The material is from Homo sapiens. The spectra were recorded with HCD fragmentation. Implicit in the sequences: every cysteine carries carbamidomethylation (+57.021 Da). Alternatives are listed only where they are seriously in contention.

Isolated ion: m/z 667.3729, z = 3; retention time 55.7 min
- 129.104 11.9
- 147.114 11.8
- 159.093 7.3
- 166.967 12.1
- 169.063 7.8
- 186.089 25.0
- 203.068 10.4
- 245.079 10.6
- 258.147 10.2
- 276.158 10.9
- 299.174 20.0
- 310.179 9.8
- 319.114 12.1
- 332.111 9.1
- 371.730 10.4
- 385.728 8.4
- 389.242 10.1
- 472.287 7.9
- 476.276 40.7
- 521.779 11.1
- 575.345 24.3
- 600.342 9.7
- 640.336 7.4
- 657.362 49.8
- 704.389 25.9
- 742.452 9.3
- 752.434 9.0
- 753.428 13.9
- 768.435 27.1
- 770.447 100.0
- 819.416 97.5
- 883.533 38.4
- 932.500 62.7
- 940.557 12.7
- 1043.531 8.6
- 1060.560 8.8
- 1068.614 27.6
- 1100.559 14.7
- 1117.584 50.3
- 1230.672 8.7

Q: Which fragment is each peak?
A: 147.114: y1 +K; 276.158: y2 +E; 389.242: y3 +L; 476.276: y4 +S; 575.345: y5 +V; 704.389: y6 +E; 819.416: y7 +D; 932.500: y8 +L; 1060.560: y9 +Q; 1117.584: y10 +G; 1230.672: y11 +I; 600.342: b5; 657.362: b6 +G; 770.447: b7 +L; 385.728: b7++; 883.533: b8 +I; 940.557: b9 +G; 1068.614: b10 +Q; 129.104: y1-H2O; 258.147: y2-H2O; 1043.531: y9-NH3; 521.779: y9-H2O++; 1100.559: y10-NH3; 640.336: b6-NH3; 752.434: b7-H2O; 753.428: b7-NH3; 742.452: a7; 186.089: int. QG; 245.079: int. DE; 299.174: int. LQG

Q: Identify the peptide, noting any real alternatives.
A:
  KTELQGLIGQLDEVSLEK [99%]

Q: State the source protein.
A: BAG family molecular chaperone regulator 5 (BAG5, Q9UL15), residues 307 to 324.

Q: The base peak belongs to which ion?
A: At m/z 770.447: b7, corresponding to the first 7 residues (KTELQGL), charge 1+.

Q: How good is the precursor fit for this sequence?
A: Computed m/z 667.3685, giving +6.6 ppm error.